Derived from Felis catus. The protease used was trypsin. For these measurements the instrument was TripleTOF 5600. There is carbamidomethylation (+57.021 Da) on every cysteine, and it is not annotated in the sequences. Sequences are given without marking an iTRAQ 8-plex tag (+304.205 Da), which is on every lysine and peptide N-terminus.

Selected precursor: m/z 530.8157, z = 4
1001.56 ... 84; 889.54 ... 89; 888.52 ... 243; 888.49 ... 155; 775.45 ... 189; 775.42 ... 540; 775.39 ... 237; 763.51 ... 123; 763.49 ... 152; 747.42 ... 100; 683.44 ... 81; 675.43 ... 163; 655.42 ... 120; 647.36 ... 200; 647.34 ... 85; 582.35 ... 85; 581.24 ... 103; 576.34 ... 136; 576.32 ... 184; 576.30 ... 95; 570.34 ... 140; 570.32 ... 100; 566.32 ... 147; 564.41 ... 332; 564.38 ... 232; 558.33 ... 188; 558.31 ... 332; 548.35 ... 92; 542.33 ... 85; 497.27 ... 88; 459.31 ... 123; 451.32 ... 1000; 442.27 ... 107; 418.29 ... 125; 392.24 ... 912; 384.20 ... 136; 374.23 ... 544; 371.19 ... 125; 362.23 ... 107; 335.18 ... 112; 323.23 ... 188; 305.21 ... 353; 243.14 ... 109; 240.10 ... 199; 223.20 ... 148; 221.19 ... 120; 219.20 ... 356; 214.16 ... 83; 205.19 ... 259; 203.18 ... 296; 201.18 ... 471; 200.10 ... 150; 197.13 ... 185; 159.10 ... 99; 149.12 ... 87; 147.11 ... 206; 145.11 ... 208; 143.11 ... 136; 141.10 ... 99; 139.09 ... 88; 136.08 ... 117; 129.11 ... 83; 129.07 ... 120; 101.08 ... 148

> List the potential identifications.
SPSAQLLEQVAQLK
P(correct): 99%

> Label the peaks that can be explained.
y1 451.32 | y2 564.41 | y4 763.51 | b1 392.24 | b3 576.32 | b4 647.36 | b5 775.42 | b6 888.52 | y3-NH3 675.43 | b3-H2O 558.31 | int LEQ 371.19 | int PSAQL 497.27 | intact tag 305.21